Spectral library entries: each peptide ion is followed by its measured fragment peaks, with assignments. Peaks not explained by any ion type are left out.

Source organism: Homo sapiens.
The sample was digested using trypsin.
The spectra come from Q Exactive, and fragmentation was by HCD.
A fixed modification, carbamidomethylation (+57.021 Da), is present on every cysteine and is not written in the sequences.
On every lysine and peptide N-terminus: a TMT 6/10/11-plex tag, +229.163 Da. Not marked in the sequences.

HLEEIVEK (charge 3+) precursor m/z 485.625
184.1178:0.05 b(1) 2+
215.1388:0.06 int. LE-CO
230.1699:0.59 intact tag
240.6598:0.07 b(2) 2+
241.0814:0.05 int. EE-H2O
243.1337:0.05 int. LE
244.1570:0.05 y(2)-H2O 2+
259.0921:0.04 int. EE
305.1812:0.34 b(3) 2+
339.2339:0.14 a(1)
360.6974:0.03 b(4)-H2O 2+
367.2287:0.97 b(1)
369.7023:0.39 b(4) 2+
376.2753:0.67 y(1)
452.3184:0.05 a(2)
480.3127:0.37 b(2)
487.3075:0.18 y(2)-H2O
505.3179:1.00 y(2)
581.3589:0.06 a(3)
604.3862:0.67 y(3)
609.3553:0.51 b(3)
710.4025:0.23 a(4)
717.4705:0.09 y(4)
738.3981:0.85 b(4)
823.4855:0.04 a(5)
851.4828:0.11 b(5)
Estimated confidence: almost certain

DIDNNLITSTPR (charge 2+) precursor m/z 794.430
175.1187:0.14 y(1)
230.1701:1.00 intact tag
255.1451:0.75 y(2)-NH3
272.1714:0.38 y(2)
345.1971:0.85 b(1)
373.2201:0.08 y(3)
430.2870:0.29 a(2)
458.2810:0.32 b(2)
561.2991:0.33 y(5)
573.3089:0.82 b(3)
687.3531:0.29 b(4)
773.3994:0.17 a(5)
785.9235:0.12 p-NH3 2+
787.4684:0.11 y(7)
801.3939:1.00 b(5)
886.4800:0.14 a(6)
914.4765:0.87 b(6)
1015.5497:0.85 y(9)
1027.5588:0.15 b(7)
1130.5812:0.15 y(10)
1243.6608:0.16 y(11)
Estimated confidence: almost certain

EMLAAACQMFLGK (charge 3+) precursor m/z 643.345
120.0810:0.28 imm(F)
133.0431:0.16 imm(C(cam))
230.1702:0.34 intact tag
232.0750:0.05 int. AC
289.0966:0.21 int. CQ
359.2129:0.12 b(1)
360.1340:0.05 int. ACQ
376.2757:0.29 y(1)
433.2972:1.00 y(2)
490.2537:0.17 b(2)
546.3817:0.50 y(3)
603.3376:0.34 b(3)
674.3744:0.76 b(4)
693.4495:0.36 y(4)
745.4116:0.82 b(5)
816.4489:0.54 b(6)
824.4891:0.11 y(5)
976.4780:0.10 b(7)
1104.5413:0.10 b(8)
Estimated confidence: almost certain

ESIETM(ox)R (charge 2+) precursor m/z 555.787
158.0922:0.07 y(1)-NH3
175.1189:0.21 y(1)
230.1702:0.22 intact tag
331.2181:0.06 a(1)
359.2062:0.07 y(3)-CH4SO
446.2453:0.10 b(2)
523.7872:1.00 p-CH4SO 2+
531.3343:0.07 a(3)
559.3294:0.11 b(3)
660.3743:0.03 a(4)
688.3690:0.21 b(4)
789.4193:0.08 b(5)
Estimated confidence: almost certain

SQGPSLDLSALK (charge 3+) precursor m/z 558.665
183.1126:0.05 int. SL-H2O
201.1237:0.19 int. SL
229.1183:0.09 int. LD
230.1702:0.49 intact tag
317.2023:0.12 b(1)
376.2759:1.00 y(1)
413.2032:0.10 int. PSLD
445.2610:0.33 b(2)
474.2882:0.06 a(3)
484.2730:0.03 b(3)-H2O
485.2551:0.05 b(3)-NH3
489.3600:0.76 y(2)
502.2826:0.65 b(3)
560.3969:0.39 y(3)
647.4290:0.46 y(4)
658.3721:0.13 a(5)
668.3568:0.30 b(5)-H2O
686.3669:0.46 b(5)
771.4557:0.10 a(6)
799.4534:0.13 b(6)
914.4790:0.71 b(7)
Estimated confidence: almost certain

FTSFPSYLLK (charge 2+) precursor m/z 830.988
120.0811:0.10 imm(F)
136.0758:0.11 imm(Y)
230.1701:1.00 intact tag
330.1440:0.06 int. PSY-H2O
348.1547:0.07 int. PSY
349.2437:0.20 a(1)
376.2755:0.60 y(1)
377.2386:0.31 b(1)
450.2914:0.06 a(2)
461.2388:0.09 int. PSYL
478.2865:0.24 b(2)
489.3598:0.29 y(2)
537.3245:0.11 a(3)
547.3076:0.13 b(3)-H2O
565.3185:0.46 b(3)
602.4437:0.16 y(3)
684.3881:0.26 a(4)
694.3771:0.11 b(4)-H2O
712.3866:0.37 b(4)
765.5070:0.11 y(4)
852.5402:0.08 y(5)
896.4714:0.08 b(6)
949.5918:0.49 y(6)
1031.5414:0.12 a(7)
1041.5225:0.07 b(7)-H2O
1059.5354:0.13 b(7)
1096.6617:0.10 y(7)
1172.6156:0.13 b(8)
1183.6904:0.10 y(8)
1284.7366:0.11 y(9)
1285.7108:0.08 b(9)
Estimated confidence: almost certain